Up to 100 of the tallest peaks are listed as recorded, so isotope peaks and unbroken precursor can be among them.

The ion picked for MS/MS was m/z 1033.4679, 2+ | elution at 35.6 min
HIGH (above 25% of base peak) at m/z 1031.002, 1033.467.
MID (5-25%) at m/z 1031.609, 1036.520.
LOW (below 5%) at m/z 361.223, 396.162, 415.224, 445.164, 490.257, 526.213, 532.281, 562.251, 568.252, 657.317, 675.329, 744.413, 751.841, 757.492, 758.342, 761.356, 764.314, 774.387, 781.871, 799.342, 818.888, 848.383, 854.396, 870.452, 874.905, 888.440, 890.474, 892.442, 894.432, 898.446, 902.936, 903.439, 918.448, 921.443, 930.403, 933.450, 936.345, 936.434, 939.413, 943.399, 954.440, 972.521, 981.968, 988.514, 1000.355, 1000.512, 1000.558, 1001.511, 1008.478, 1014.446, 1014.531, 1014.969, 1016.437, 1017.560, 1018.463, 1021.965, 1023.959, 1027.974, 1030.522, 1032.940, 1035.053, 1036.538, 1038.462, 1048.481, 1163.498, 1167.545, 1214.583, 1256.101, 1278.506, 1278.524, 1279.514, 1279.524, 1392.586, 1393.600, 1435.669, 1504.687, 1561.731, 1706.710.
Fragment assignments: y3 +SVR (361.223), y4 +E (490.257), y6 +FH (774.387), y7 +N (888.440), y8 +C[Carbamidomethyl] (1048.481), y9 +D (1163.498), y10 +D (1278.524), y12 +IL (1504.687), y16++ (902.936), b7 (562.251), b8 +I (675.329), b11 +LDD (1018.463), b6-H2O (445.164), b8-H2O (657.317), prec++ (1033.467), y16++ isotope (903.439), y10 isotope (1279.524)
Best hit: SSSGSGVILDDC[Carbamidomethyl]NFHESVR
Confidence in the match: probable
Calculated monoisotopic mass: 2064.9171 Da | Error: +2.0 ppm | Cleavages seen: 10 of 18 | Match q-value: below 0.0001 | Order not shown by the fragments: G4-V7, F14-H15, S17-R19

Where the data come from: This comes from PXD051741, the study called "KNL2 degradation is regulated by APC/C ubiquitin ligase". The biological source of the sample is Arabidopsis thaliana. Sample details: extract: IgG bead affinity purification, in-gel tryptic digest. Proteins were cut into peptides with trypsin. For these measurements the instrument was maXis.